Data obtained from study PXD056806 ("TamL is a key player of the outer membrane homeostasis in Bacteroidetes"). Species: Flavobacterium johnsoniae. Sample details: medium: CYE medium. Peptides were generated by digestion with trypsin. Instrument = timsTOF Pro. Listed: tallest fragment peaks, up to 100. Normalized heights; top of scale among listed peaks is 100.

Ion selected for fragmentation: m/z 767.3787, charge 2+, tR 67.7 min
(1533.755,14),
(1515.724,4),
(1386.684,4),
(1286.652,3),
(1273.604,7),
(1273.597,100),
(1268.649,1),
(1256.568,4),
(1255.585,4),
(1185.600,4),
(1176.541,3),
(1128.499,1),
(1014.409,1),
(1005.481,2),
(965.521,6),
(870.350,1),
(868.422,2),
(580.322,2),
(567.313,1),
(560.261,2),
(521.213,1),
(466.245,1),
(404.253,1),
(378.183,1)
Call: FIPGNHDWYSGIK, 0.99
Modifications: none
Theoretical neutral mass: 1532.7412 Da
Mass error: +1.1 ppm
Bonds covered: 8 of 12
Measured neutral mass: 1532.743 Da
Peptide ends: one end was not made by the enzyme
Residues whose order the peaks leave open: D7-W8, S10-K13
Peak assignments: 404.253 = y4, 567.313 = y5, 868.422 = y7, 1005.481 = y8, 560.261 = y9 2+, 1176.541 = y10, 1273.597 = y11, 1386.684 = y12, 1255.585 = y11-H2O, 1533.755 = prec, 521.213 = int PGNHD